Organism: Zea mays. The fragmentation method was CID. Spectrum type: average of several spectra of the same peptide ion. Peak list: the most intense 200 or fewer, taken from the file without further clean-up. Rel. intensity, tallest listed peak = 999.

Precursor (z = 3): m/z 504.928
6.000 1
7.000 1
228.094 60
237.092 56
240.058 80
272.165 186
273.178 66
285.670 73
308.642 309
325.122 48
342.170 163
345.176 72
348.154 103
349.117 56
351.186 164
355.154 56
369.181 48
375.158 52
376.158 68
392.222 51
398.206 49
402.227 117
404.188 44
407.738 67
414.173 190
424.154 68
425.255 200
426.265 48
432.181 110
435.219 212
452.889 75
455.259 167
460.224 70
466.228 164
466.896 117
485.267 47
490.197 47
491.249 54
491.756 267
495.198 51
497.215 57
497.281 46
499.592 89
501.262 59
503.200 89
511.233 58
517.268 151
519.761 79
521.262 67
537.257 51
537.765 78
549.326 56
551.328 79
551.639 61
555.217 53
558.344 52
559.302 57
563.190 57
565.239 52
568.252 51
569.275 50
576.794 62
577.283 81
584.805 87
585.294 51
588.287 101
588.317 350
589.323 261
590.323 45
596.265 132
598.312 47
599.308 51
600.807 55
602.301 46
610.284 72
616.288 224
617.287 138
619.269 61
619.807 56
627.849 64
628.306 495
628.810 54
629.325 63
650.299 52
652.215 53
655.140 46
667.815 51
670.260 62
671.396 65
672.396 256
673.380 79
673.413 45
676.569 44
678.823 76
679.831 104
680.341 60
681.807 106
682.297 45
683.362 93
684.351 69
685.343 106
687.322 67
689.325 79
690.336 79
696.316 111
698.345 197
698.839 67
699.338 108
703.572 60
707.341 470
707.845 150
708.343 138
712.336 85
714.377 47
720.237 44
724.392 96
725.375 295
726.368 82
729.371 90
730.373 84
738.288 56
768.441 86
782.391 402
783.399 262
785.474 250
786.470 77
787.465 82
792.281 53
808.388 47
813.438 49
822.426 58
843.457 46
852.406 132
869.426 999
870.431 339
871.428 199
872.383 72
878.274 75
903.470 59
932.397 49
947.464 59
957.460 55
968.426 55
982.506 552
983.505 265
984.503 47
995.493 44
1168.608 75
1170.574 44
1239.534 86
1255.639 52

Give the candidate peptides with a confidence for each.
VGTSWISGHYHLR (confident)

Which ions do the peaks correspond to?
{"425.255": "y3", "588.317": "y4", "725.375": "y5", "782.391": "y6", "869.426": "y7", "435.219": "y7^2", "982.506": "y8", "491.756": "y8^2", "1168.608": "y9", "584.805": "y9^2", "1255.639": "y10", "628.306": "y10^2", "678.823": "y11^2", "452.889": "y11^3", "707.341": "y12^2", "345.176": "b4", "852.406": "y7-17", "619.807": "y10-17^2", "698.345": "y12-18^2", "375.158": "internal-TSW", "432.181": "internal-GTSW", "495.198": "internal-GHYH", "426.265": "y3 13C", "589.323": "y4 13C", "590.323": "y4 13C2", "628.810": "y10^2 13C", "698.839": "y12-18^2 13C", "699.338": "y12-18^2 13C2", "707.845": "y12^2 13C", "708.343": "y12^2 13C2", "726.368": "y5 13C", "783.399": "y6 13C", "870.431": "y7 13C", "871.428": "y7 13C2", "983.505": "y8 13C", "984.503": "y8 13C2"}